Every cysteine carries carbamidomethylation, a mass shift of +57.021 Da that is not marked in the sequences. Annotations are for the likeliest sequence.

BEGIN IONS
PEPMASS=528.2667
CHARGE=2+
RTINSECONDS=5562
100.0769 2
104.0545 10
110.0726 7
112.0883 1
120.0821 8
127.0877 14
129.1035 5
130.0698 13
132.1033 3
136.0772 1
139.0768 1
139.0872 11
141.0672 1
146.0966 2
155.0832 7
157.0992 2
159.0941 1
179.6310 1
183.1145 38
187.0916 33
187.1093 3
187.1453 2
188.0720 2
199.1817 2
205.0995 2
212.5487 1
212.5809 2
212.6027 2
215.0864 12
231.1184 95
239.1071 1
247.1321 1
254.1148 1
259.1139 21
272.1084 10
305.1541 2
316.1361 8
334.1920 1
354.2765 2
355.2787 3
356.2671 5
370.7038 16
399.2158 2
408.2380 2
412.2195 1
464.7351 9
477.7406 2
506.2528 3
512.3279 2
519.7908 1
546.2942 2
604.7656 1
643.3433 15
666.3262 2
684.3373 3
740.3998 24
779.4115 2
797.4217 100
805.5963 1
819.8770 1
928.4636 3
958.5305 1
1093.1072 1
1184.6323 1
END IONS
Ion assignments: 797.4217 y_7, 231.1184 a_2, 740.3998 y_6, 259.1139 b_2, 370.7038 y_6 2+, 643.3433 y_5, 127.0877 internal-GP-CO, 104.0545 Imm-M, 464.7351 y_8 2+, 316.1361 b_3, 155.0832 internal-GP, 132.1033 y_1, 928.4636 y_8, 100.0769 a_1, 399.2158 y_7 2+, 546.2942 y_4, 779.4115 y_7-H2O, 408.2380 internal-GPPR, 112.0883 Imm-R-NH3
Best match: (+26)-TMGPPREEL (prob. 80%)
Measured neutral mass: 1054.519 Da

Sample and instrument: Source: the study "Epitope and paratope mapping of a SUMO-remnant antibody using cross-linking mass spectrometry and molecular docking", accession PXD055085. Taxonomy: Oryctolagus sp. 'Rabbit_OD'. The sample was digested using chymotrypsin.